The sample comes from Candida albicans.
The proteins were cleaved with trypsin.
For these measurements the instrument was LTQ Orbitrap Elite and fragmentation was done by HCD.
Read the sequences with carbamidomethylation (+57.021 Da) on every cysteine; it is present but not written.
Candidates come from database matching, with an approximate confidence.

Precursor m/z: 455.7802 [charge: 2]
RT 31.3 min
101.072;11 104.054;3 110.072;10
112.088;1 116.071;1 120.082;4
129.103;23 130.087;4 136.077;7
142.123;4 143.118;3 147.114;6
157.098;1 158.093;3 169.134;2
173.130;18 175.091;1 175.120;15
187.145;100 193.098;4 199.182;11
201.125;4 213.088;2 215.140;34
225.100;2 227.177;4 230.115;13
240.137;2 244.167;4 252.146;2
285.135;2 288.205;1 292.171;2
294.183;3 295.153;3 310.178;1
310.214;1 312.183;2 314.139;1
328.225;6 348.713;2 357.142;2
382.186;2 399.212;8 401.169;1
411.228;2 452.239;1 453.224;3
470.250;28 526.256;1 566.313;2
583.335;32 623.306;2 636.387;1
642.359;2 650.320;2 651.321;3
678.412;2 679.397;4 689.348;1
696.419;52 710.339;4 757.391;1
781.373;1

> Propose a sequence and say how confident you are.
TILLASHR
Estimated confidence: 0.99

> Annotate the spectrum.
110.072 (imm H), 112.088 (imm R-NH3), 158.093 (y1-NH3), 175.120 (y1), 187.145 (a2), 199.182 (int(IL-CO)), 215.140 (b2), 225.100 (int(SH)), 227.177 (int(IL)), 292.171 (y5++), 295.153 (y2-NH3), 310.214 (b3-H2O), 312.183 (y2), 328.225 (b3), 348.713 (y6++), 382.186 (y3-NH3), 399.212 (y3), 452.239 (y4-H2O), 453.224 (y4-NH3), 470.250 (y4), 566.313 (y5-NH3), 583.335 (y5), 678.412 (y6-H2O), 679.397 (y6-NH3), 696.419 (y6)

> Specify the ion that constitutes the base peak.
The m/z 187.145 peak is a2, meaning the first 2 residues (TI), charge 1+, minus CO.

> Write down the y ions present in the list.
y1, y2, y3, y4, y5 and y6.

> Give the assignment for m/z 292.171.
m/z 292.171 is y5++: the last 5 residues (LASHR), charge 2+.

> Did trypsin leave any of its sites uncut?
There are none.